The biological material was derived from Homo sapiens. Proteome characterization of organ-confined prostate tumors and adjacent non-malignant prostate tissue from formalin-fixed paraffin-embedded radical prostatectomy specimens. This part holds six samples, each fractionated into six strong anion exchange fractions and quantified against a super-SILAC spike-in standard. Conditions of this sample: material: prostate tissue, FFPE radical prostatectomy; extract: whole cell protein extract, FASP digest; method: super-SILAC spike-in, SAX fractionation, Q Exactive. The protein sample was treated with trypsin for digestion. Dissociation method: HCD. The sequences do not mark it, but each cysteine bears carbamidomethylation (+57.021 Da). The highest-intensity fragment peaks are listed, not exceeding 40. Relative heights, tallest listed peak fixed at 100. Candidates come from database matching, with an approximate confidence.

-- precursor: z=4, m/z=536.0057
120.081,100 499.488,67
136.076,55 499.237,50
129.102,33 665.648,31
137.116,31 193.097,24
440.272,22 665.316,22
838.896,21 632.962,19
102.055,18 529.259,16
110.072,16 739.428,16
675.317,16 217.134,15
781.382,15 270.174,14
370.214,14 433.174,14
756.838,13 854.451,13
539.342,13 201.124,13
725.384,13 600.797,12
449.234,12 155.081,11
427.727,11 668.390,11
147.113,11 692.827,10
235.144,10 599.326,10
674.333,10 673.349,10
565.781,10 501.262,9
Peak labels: [(147.113, "y1"), (440.272, "y3"), (539.342, "y4"), (270.174, "y4 2+"), (668.390, "y5"), (739.428, "y6"), (370.214, "y6 2+"), (854.451, "y7"), (427.727, "y7 2+"), (501.262, "y8 2+"), (565.781, "y9 2+"), (673.349, "y11 2+"), (449.234, "y11 3+"), (781.382, "y13 2+"), (838.896, "y14 2+"), (632.962, "y16 3+"), (665.316, "y17 3+"), (499.237, "y17 4+"), (129.102, "y1-H2O"), (217.134, "a2"), (155.081, "internal-PG"), (433.174, "internal-PGYD"), (102.055, "imm E"), (110.072, "imm H"), (120.081, "imm F"), (136.076, "imm Y"), (499.488, "y17 4+ iso1"), (665.648, "y17 3+ iso1")]
Rank 1: FPGYDSESKEFN[Deamidated]AEVHRK [confident]
PTMs: deamidation on N12 | Chemical formula: C95H137N25O32 | Mass error: +3.5 ppm | Explained intensity: 79% | Protein match: Large ribosomal subunit protein uL18 (RPL5, P46777) | Protein positions: 180-197 | Precursor neutral mass: 2139.994 Da | Order not fixed by the main ion series: G3-Y4, S6-E7, S8-K9, H16-R17